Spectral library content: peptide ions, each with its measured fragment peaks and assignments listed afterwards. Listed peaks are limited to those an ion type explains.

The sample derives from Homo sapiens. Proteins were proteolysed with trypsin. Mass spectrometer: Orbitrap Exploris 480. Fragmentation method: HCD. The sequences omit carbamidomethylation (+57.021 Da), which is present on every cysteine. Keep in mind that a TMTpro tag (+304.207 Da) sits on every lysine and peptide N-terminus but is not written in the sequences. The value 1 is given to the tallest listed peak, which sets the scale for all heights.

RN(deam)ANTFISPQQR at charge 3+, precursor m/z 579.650
288.674|1.00 "b2^2"
1161.599|0.82 "y10"
175.119|0.34 "y1"
615.320|0.33 "y5"
728.404|0.28 "y6"
120.081|0.27 "imm F"
305.214|0.21 "intact tag"
528.288|0.16 "y4"
505.272|0.16 "b6^2"
875.471|0.13 "y7"
605.330|0.12 "b8^2"
511.261|0.12 "y4-NH3"
231.161|0.10 "b1^2"
226.118|0.10 "int PQ"
1276.624|0.09 "y11"
561.815|0.08 "b7^2"
598.292|0.07 "y5-NH3"
431.738|0.07 "b5^2"
630.351|0.07 "b3-NH3"
1258.614|0.06 "y11-H2O"
158.092|0.06 "y1-NH3"
1090.563|0.06 "y9"
976.522|0.06 "y8"
845.442|0.05 "b5-NH3"
596.324|0.05 "b8-H2O^2"
744.396|0.05 "b4-NH3"
286.150|0.05 "y2-NH3"
559.317|0.04 "b2-NH3"
112.087|0.04 "imm R-NH3"
Probability correct: 99%

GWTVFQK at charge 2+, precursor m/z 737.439
451.319|1.00 "y1"
726.445|0.72 "y3"
649.361|0.61 "b3"
120.080|0.57 "imm F"
748.429|0.55 "b4"
305.214|0.50 "intact tag"
895.497|0.39 "b5"
362.235|0.36 "b1"
579.377|0.35 "y2"
548.314|0.29 "b2"
825.513|0.21 "y4"
1023.558|0.20 "b6"
926.559|0.19 "y5"
720.432|0.16 "a4"
520.320|0.16 "a2"
730.420|0.14 "b4-H2O"
631.350|0.12 "b3-H2O"
159.091|0.11 "imm W"
1112.645|0.11 "y6"
562.351|0.10 "y2-NH3"
Probability correct: 99%